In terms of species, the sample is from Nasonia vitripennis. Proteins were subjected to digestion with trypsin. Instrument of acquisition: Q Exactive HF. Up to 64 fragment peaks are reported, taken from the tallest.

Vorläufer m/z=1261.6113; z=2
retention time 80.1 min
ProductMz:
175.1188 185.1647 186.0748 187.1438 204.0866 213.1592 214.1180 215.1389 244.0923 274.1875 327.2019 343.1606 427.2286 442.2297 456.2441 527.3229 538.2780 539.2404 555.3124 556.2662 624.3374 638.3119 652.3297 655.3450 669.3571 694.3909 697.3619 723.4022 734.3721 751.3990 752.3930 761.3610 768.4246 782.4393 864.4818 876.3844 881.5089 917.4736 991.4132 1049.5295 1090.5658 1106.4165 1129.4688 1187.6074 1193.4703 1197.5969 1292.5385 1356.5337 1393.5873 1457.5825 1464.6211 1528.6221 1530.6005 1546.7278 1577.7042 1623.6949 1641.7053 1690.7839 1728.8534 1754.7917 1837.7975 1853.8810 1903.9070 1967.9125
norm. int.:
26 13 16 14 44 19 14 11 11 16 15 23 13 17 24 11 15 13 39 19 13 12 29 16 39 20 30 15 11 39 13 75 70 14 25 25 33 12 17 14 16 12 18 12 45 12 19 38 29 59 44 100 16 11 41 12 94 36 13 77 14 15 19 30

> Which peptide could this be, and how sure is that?
IVENVNVIIATYSDDDGPM[Oxidation]GEVR
Confidence: almost certain, 99%
Lower-ranked matches: none found

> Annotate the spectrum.
175.12: y1, 185.16: a2, 213.16: b2, 214.12: internal NV, 244.09: internal EN, 274.19: y2, 327.20: internal NVI, 343.16: internal VEN, 427.23: internal NVNV, 442.23: internal VENV, 456.24: b4, 555.31: b5, 652.33: b6-NH3, 669.36: b6, 697.36: y7-CH4SO, 751.40: b7-NH3, 761.36: y7, 768.42: b7, 864.48: b8-NH3, 876.38: y8, 881.51: b8, 991.41: y9, 1129.47: y11-CH4SO, 1193.47: y11, 1292.54: y12-CH4SO, 1356.53: y12, 1393.59: y13-CH4SO, 1457.58: y13, 1464.62: y14-CH4SO, 1528.62: y14, 1577.70: y15-CH4SO, 1623.69: y15-H2O, 1641.71: y15, 1690.78: y16-CH4SO, 1754.79: y16, 1903.91: y18-CH4SO, 1967.91: y18

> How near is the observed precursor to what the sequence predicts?
Calc. m/z 1261.6076, error +2.9 ppm.

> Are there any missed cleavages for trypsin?
No site was missed.

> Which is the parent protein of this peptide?
Tr-type G domain-containing protein (A0A7M7G7I0), residues 185 to 207.

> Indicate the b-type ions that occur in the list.
b2, b4, b5, b6, b7 and b8.